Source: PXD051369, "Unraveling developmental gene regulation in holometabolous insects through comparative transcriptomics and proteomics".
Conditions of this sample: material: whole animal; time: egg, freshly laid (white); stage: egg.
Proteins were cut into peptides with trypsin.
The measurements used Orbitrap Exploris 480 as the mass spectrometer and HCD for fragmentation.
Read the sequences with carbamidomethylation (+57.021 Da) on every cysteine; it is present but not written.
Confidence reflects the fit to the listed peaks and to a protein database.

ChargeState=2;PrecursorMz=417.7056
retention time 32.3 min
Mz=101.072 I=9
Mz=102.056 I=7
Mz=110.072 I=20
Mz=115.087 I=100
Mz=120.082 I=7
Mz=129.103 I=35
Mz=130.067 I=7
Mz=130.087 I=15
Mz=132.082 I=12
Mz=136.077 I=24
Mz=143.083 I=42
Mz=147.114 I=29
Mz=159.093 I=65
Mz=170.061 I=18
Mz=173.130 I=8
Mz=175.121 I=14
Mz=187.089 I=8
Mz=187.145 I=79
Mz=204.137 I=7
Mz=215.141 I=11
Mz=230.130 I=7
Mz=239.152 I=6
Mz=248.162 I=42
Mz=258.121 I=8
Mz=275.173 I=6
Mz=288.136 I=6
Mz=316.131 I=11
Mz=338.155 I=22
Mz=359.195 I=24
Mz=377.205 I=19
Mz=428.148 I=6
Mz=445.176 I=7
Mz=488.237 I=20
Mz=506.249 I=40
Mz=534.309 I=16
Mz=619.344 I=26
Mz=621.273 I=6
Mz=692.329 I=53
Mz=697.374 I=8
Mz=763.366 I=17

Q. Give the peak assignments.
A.
a2 115.087
imm. W 159.093
y5 692.329
b2 143.083
y2 248.162
y4 506.249
y1-H2O 129.103
y1 147.114
y3-H2O 359.195
y5-NH3++ 338.155
y4-H2O 488.237
y3 377.205
y6 763.366
y1-NH3 130.087
internal-WE 316.131
internal-WEE 445.176
imm. E 102.056
internal-WE-CO 288.136

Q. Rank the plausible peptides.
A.
* AAWEETK | 0.99

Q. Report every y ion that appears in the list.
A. y1, y2, y3, y4, y5 and y6.

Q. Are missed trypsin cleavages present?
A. None present.

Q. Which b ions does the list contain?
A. b2.